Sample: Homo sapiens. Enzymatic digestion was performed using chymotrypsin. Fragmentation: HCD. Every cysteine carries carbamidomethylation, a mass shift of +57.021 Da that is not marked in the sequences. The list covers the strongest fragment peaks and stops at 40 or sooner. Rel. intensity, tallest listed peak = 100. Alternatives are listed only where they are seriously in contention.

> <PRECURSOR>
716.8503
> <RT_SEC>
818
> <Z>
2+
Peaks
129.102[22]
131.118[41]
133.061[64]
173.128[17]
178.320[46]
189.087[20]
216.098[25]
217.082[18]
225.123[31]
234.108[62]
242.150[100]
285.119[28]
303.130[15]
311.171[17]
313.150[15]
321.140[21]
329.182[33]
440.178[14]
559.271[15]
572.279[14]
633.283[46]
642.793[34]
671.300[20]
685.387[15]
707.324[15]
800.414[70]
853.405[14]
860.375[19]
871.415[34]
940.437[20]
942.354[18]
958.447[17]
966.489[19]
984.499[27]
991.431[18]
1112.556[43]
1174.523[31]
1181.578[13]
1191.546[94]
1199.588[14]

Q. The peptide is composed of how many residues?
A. Number of residues: 13.

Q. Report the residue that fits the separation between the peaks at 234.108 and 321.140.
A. Gap 87.032: serine (S), residue mass 87.032.

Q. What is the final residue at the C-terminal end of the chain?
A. Asparagine (N)

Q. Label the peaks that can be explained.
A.
mz,ion
242.150,b2
1191.546,y11
800.414,b7
133.061,y1
234.108,y2
633.283,y6
1112.556,b10
329.182,b3
1174.523,y11-17
225.123,b2-17
984.499,b9
216.098,y2-18
321.140,y3
189.087,internal ST
966.489,b9-18
217.082,y2-17
991.431,y9
311.171,b3-18
313.150,internal PSQ
303.130,y3-18
685.387,b6
1199.588,b11
1181.578,b11-18

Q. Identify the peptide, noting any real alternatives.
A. IQSLKDDPSQSTN
Estimated probability: 99%
Could also be: n/a

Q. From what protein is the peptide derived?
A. Immunoglobulin G-binding protein A (spa, P38507, Staphylococcus aureus), residues 126 to 138.

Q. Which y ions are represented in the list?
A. y1, y2, y3, y6, y9 and y11.

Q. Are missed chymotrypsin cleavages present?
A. 1, after L4.

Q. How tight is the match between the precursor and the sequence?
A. The computed m/z is 716.8494; the error is therefore +1.3 ppm.